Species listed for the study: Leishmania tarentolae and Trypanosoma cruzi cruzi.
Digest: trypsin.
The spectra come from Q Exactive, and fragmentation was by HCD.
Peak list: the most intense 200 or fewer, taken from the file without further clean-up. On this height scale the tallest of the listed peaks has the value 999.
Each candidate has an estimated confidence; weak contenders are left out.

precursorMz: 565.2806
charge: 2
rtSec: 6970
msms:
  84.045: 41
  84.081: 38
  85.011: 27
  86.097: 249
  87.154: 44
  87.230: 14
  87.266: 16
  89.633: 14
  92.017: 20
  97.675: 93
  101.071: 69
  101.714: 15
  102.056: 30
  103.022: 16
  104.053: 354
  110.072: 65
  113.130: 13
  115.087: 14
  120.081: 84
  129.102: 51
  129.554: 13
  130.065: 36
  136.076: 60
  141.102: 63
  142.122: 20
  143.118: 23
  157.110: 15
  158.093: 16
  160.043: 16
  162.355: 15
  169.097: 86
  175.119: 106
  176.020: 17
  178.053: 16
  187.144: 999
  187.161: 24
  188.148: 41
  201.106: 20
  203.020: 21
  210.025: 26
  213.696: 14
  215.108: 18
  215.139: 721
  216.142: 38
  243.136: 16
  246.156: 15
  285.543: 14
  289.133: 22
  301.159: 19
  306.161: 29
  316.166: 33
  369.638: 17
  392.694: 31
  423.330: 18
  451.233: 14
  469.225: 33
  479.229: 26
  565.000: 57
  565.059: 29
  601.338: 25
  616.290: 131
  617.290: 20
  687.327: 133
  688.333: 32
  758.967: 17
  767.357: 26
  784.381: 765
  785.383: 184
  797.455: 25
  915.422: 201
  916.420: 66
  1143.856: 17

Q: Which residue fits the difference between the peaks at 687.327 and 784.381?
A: The gap comes to 97.054. The residue that fits is proline (P), residue mass 97.053.

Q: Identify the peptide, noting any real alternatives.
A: TLMPAFYMR
Match confidence: secure

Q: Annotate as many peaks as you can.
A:
m/z 86.097: imm(L/I)
m/z 104.053: imm(M)
m/z 120.081: imm(F)
m/z 136.076: imm(Y)
m/z 141.102: int. PA-CO
m/z 157.110: y1-H2O
m/z 158.093: y1-NH3
m/z 169.097: int. PA
m/z 175.119: y1
m/z 187.144: a2
m/z 188.148: a2 isotope
m/z 215.139: b2
m/z 216.142: b2 isotope
m/z 289.133: y2-NH3
m/z 306.161: y2
m/z 316.166: int. PAF
m/z 392.694: y6^2+
m/z 469.225: y3
m/z 479.229: int. PAFY
m/z 616.290: y4
m/z 617.290: y4 isotope
m/z 687.327: y5
m/z 688.333: y5 isotope
m/z 767.357: y6-NH3
m/z 784.381: y6
m/z 785.383: y6 isotope
m/z 915.422: y7
m/z 916.420: y7 isotope